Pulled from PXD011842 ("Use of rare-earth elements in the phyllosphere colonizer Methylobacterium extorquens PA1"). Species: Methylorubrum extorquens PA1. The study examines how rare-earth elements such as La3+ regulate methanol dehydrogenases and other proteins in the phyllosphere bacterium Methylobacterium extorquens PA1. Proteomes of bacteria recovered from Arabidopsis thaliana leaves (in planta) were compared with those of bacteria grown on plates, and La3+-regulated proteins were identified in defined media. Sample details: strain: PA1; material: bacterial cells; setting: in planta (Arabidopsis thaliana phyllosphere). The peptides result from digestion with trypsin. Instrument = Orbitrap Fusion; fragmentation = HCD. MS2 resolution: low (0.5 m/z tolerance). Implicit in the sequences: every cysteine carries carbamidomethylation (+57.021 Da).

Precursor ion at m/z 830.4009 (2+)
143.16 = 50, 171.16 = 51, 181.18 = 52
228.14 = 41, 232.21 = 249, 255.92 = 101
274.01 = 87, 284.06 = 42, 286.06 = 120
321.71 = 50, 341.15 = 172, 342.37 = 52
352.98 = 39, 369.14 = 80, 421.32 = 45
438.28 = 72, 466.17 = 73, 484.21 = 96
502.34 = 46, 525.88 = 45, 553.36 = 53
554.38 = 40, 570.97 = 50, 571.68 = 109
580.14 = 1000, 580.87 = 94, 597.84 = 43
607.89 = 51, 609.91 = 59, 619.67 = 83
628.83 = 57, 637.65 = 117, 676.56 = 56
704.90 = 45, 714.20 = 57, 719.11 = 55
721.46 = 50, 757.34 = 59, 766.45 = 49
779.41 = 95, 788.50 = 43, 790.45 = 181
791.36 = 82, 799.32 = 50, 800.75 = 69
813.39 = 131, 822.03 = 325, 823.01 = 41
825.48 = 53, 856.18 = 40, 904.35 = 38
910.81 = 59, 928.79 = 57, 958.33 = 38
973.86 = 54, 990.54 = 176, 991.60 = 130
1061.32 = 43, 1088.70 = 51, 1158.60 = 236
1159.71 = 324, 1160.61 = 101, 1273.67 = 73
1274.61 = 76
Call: ESGIDPASLNGSGKDGR
Probability correct: 0.99
Close rivals: -
Mods: none
Elemental formula: C66H110N22O28
Theoretical neutral mass: 1658.7860 Da
Share of listed intensity explained: 42%
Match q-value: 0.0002
Residues whose order the peaks leave open: E1-G3, P6-A7, N10-D15, G16-R17
Annotation:
* 232.21 = y2+
* 274.01 = b3+
* 369.14 = b4-H2O+
* 484.21 = b5-H2O+
* 502.34 = b5+
* 580.14 = y12++
* 637.65 = y13++
* 757.34 = b8+
* 790.45 = y8+
* 791.36 = y8+ iso1
* 990.54 = y10+
* 991.60 = y10+ iso1
* 1158.60 = y12+
* 1273.67 = y13+